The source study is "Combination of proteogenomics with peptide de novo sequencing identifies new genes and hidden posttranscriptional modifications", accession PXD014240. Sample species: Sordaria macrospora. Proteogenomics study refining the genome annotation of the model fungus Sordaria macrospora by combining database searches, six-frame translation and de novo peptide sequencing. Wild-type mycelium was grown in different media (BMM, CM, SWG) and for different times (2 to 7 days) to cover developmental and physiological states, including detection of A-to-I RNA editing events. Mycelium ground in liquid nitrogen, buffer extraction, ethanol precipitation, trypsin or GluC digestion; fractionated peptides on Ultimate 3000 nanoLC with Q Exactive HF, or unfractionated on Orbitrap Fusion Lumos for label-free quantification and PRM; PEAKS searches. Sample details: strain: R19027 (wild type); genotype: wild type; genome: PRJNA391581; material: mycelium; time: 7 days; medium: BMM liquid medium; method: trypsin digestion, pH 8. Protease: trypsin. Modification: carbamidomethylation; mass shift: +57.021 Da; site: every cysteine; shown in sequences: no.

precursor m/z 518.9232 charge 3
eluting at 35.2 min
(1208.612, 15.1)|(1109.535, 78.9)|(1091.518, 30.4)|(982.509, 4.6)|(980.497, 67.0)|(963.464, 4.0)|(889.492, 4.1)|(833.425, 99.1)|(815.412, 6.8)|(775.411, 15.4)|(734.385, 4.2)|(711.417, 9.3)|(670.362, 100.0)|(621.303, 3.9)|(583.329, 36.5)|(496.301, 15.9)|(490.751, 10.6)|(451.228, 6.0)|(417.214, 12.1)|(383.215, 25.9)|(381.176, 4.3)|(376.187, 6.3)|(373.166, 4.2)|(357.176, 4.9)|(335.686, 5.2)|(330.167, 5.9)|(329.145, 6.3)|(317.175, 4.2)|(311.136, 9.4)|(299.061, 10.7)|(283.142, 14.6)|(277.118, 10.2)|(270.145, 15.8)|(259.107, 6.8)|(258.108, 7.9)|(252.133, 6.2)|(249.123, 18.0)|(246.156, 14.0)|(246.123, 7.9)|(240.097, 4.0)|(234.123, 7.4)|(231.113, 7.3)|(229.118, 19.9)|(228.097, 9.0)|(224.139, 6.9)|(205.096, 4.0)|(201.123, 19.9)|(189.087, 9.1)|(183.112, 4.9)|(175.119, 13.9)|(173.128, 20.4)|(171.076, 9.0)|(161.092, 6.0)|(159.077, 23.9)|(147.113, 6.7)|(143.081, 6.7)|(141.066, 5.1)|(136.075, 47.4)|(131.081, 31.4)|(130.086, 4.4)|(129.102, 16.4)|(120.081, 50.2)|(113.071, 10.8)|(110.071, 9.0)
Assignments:
m/z 175.119: y1 +R
m/z 246.156: y2 +A
m/z 383.215: y3 +H
m/z 496.301: y4 +L
m/z 583.329: y5 +S
m/z 670.362: y6 +S
m/z 335.686: y6^2+
m/z 833.425: y7 +Y
m/z 417.214: y7^2+
m/z 980.497: y8 +F
m/z 490.751: y8^2+
m/z 1109.535: y9 +E
m/z 1208.612: y10 +V
m/z 159.077: b2 +AS
m/z 815.412: y7-18
m/z 963.464: y8-17
m/z 1091.518: y9-18
m/z 141.066: b2-18
m/z 228.097: b3-18
m/z 329.145: b4-18
m/z 131.081: a2
m/z 161.092: internal ST-28
m/z 171.076: internal ST-18
m/z 173.128: internal TV-28
m/z 183.112: internal TV-18
m/z 189.087: internal ST
m/z 201.123: internal TV
m/z 229.118: internal VE
m/z 249.123: internal EF-28
m/z 259.107: internal EF-18
m/z 277.118: internal EF
m/z 283.142: internal FY-28
m/z 311.136: internal FY
m/z 330.167: internal TVE
m/z 376.187: internal VEF
m/z 110.071: immonium H
m/z 120.081: immonium F
m/z 136.075: immonium Y
Assignment: ASSTVEFYSSLHAR
Estimated probability: 99%
Mods: none
Theoretical neutral mass: 1553.7474 Da
Mass error: +0.2 ppm
Backbone bonds with an ion: 11 of 13
Observed mass: 1553.748 Da
Residues whose order the peaks leave open: A1-S2, S3-T4